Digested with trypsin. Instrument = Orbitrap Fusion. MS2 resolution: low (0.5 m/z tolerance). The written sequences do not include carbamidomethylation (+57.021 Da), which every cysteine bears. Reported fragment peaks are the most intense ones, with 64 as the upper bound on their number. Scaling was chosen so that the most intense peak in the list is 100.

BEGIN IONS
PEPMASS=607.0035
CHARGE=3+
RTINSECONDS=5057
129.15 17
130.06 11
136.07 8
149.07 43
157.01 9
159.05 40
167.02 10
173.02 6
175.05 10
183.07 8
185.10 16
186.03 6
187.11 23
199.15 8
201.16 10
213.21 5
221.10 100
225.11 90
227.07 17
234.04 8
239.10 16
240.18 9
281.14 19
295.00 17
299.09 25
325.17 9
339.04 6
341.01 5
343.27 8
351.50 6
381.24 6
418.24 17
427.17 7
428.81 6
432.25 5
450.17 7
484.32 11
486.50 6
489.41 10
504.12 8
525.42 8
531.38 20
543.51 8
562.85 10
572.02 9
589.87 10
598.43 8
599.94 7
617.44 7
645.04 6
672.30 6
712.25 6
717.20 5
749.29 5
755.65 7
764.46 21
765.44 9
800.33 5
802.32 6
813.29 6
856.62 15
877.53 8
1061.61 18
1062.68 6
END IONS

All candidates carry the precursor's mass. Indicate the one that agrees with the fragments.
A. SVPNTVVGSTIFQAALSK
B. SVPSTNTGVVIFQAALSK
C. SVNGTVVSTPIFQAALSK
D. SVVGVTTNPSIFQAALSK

Final answer: D, SVVGVTTNPSIFQAALSK. How many b and y ions does each candidate match? 8 for A, 7 for B, 7 for C and 11 for D.

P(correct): 99%
Ions assigned: 129.15 [y1-H2O+], 159.05 [a2+], 187.11 [b2+], 234.04 [y2+], 325.17 [b4-H2O+], 343.27 [b4+], 418.24 [y4+], 489.41 [y5+], 531.38 [y10++], 617.44 [y6+], 764.46 [y7+], 765.44 [y7+ isotope], 877.53 [y8+], 1061.61 [y10+], 1062.68 [y10+ isotope]